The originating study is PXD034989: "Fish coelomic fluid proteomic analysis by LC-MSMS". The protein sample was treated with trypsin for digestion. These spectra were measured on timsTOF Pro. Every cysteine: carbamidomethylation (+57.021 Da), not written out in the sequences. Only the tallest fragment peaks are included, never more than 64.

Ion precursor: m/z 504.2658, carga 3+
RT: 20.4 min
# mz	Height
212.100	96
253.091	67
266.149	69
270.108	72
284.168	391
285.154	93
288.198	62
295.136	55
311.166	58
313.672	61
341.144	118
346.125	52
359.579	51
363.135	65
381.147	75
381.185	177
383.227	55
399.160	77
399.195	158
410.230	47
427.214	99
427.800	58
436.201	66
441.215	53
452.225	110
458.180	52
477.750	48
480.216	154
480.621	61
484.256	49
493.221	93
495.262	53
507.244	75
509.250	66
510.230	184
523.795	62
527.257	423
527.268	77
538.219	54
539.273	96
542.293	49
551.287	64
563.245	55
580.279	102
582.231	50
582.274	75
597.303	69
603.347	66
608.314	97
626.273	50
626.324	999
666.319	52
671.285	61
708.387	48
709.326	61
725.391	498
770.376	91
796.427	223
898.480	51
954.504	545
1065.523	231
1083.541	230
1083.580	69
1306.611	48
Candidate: VQTVEGTAVVQDHK (confidence 99%)
PTMs: none; Molecular formula: C64H107N19O23; Calculated mass: 1509.7787 Da; Precursor mass error: -2.1 ppm; Backbone bonds with an ion: 8 of 13; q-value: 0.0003; Source protein: Apolipoprotein D (LOC115195459, A0A674D3Y2); Residues: 82-95; Observed mass: 1509.776 Da; Order taken from the database: V1-V4, G6-T7, H13-K14
Assigned peaks: 253.091: int DH | 284.168: y2 | 311.166: b3-H2O | 313.672: y5^2 | 381.185: y3-H2O | 399.195: y3 | 477.750: y9^2 | 480.216: int VQDH | 509.250: y4-H2O | 510.230: y4-NH3 | 527.257: y4 | 539.273: b5-H2O | 608.314: y5-H2O | 626.324: y5 | 725.391: y6 | 796.427: y7 | 954.504: y9 | 1065.523: y10-H2O | 1083.541: y10